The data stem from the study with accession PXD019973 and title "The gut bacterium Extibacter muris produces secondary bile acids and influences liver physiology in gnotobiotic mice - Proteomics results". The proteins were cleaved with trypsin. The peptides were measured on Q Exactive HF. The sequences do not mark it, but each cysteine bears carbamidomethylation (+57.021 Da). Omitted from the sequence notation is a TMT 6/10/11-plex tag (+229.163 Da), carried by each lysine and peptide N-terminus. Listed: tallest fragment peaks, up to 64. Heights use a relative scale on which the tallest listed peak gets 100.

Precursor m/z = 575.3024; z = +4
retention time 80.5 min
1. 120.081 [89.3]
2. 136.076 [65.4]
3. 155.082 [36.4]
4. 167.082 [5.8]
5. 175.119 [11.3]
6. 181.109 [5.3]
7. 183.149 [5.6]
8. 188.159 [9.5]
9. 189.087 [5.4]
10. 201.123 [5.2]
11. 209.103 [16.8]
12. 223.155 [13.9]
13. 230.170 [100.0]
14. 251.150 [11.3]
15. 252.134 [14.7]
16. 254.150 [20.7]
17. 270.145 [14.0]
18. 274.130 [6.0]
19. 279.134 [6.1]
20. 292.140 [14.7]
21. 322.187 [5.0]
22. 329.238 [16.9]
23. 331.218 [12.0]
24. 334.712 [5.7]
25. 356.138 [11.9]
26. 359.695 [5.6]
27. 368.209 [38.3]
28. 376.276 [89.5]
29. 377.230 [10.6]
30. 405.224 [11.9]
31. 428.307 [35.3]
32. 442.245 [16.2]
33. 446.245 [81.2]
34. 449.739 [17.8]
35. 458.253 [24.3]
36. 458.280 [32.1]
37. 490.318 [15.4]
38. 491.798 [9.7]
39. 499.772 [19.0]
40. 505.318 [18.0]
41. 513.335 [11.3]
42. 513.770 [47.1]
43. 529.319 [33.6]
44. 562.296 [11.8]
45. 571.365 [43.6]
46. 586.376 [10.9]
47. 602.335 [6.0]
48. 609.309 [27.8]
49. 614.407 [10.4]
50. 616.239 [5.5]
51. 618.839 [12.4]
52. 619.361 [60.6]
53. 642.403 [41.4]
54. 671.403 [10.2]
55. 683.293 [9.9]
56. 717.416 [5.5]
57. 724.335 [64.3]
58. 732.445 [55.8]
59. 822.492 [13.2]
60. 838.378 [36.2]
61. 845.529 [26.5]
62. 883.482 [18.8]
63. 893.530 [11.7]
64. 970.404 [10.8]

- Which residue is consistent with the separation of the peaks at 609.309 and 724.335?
  A difference of 115.026 is observed; it matches aspartate (D), residue mass 115.027.

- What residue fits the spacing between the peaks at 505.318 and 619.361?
  The step is 114.043; asparagine (N) has residue mass 114.043 and matches it.

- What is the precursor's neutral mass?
  (m/z − 1.00728) × 4 = 2297.180 Da.

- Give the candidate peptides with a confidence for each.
  - TDYDNFLM[+15.9949]AHLINEK: very strong

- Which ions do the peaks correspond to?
  m/z 230.170: tag ion
m/z 376.276: y1
m/z 120.081: imm F
m/z 446.245: b2
m/z 136.076: imm Y
m/z 724.335: b4
m/z 619.361: y3
m/z 732.445: y4
m/z 838.378: b5
m/z 609.309: b3
m/z 845.529: y5
m/z 505.318: y2
m/z 209.103: int AH
m/z 223.155: int HL-28
m/z 331.218: b1
m/z 356.138: int M[+15.9949]AH
m/z 251.150: int HL
m/z 491.798: y6(2+)
m/z 602.335: y3-17
m/z 181.109: int AH-28
m/z 322.187: int AHL

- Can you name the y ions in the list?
  y1, y2, y3, y4, y5 and y6.

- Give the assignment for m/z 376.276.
  The ion observed at m/z 376.276 is y1. It represents the last residue (K), charge 1+.